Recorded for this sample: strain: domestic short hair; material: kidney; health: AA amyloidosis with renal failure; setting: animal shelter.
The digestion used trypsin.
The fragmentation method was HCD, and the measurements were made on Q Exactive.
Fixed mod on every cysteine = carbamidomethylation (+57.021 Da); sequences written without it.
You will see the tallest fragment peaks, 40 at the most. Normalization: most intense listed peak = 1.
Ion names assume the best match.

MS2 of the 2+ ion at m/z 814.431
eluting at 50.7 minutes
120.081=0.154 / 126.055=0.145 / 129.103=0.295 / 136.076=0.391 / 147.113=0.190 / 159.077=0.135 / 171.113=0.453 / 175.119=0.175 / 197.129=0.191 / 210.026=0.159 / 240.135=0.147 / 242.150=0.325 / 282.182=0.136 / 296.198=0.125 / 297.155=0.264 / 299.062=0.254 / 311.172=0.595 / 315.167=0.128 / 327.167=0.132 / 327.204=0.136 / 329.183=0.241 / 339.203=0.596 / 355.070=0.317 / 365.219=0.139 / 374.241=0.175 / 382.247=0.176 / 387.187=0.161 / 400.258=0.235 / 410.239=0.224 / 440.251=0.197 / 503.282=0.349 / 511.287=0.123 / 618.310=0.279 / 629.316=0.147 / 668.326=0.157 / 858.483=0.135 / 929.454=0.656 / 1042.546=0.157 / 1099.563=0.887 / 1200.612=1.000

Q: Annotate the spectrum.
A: 129.103 [y1-H2O], 147.113 [y1], 159.077 [int(AS)], 171.113 [b2], 197.129 [int(PV)], 242.150 [b3], 311.172 [b4-H2O], 315.167 [int(GASV)], 329.183 [b4], 374.241 [y3], 387.187 [int(TGID)], 410.239 [b5-H2O], 503.282 [y4], 511.287 [b6-H2O], 618.310 [y5], 668.326 [int(PVDENI)], 929.454 [y8], 1042.546 [y9], 1099.563 [y10], 1200.612 [y11]

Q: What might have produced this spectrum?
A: {"LGASVTGIDPVDENIK": "99%"}

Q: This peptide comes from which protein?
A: Ubiquinone biosynthesis O-methyltransferase, mitochondrial (COQ3, A0ABI7WVA4), residues 109 to 124.